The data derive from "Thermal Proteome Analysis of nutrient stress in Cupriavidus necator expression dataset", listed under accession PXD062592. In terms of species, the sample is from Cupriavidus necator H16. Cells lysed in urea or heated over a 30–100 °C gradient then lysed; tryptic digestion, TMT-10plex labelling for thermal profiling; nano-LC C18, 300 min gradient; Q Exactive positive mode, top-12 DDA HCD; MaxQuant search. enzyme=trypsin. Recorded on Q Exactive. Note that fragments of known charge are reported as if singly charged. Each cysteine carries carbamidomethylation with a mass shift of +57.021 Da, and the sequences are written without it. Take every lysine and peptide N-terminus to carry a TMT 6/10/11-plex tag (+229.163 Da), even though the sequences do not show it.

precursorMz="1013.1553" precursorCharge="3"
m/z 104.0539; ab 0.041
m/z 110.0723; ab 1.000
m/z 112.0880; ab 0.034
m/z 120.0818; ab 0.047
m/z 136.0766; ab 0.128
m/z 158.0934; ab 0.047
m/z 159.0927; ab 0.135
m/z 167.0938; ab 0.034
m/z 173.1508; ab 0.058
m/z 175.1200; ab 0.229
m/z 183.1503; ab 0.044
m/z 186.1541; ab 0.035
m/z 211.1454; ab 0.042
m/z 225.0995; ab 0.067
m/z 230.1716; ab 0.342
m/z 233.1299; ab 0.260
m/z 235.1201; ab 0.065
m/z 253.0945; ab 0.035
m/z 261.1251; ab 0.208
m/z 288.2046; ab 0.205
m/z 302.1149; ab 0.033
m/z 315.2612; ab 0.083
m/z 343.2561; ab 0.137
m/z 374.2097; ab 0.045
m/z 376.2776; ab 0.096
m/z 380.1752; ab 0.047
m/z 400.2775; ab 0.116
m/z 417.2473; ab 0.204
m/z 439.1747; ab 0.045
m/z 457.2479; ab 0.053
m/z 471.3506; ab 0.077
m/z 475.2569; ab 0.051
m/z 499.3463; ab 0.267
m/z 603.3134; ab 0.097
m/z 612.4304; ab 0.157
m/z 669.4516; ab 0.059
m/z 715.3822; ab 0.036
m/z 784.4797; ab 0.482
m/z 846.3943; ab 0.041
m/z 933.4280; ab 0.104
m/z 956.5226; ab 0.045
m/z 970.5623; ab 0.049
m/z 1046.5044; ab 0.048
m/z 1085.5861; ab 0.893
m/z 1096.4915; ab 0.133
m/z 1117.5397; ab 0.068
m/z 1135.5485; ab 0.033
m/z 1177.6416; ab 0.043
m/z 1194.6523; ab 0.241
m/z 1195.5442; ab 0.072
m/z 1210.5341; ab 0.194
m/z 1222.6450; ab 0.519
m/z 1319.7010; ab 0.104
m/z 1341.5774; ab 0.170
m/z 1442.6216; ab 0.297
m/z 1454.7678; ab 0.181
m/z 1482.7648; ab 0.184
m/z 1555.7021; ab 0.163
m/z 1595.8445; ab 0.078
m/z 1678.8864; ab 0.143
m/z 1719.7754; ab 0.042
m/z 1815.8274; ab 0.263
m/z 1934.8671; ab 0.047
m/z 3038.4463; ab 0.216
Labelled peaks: y1 +R at 175.1200, y2 +L at 288.2046, y3 +E at 417.2473, y5 +AD at 603.3134, y7 +NE at 846.3943, y8 +S at 933.4280, y9 +Y at 1096.4915, y10 +N at 1210.5341, y11 +M at 1341.5774, y12 +T at 1442.6216, y13 +L at 1555.7021, y15 +PY at 1815.8274, b1 +L at 343.2561, b2 +G at 400.2775, b3 +V at 499.3463, b4 +L at 612.4304, b5 +G at 669.4516, b6 +D at 784.4797, b7 +W at 970.5623, b8 +D at 1085.5861, b9 +H at 1222.6450, b10 +P at 1319.7010, b11 +Y at 1482.7648, b12 +L at 1595.8445, y1-NH3 at 158.0934, y16-H2O at 1934.8671, b13-H2O at 1678.8864, a1 at 315.2612, a3 at 471.3506, a9 at 1194.6523, a11 at 1454.7678, internal DH-CO at 225.0995, internal PY-CO at 233.1299, internal HP at 235.1201, internal DH at 253.0945, internal PY at 261.1251, internal DW at 302.1149, internal PYL at 374.2097, internal WDH at 439.1747, internal PYLT at 475.2569, immonium M at 104.0539, immonium H at 110.0723, immonium R-NH3 at 112.0880, immonium Y at 136.0766, immonium W at 159.0927, tag ion at 230.1716
Putative IDs:
1) LGVLGDWDHPYLTMNYSNEADELR (99%)
Precursor error: -1.6 ppm
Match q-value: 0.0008
Protein: Isoleucine--tRNA ligase (ileS, Q0K7A0)
Neutral mass: 3036.444 Da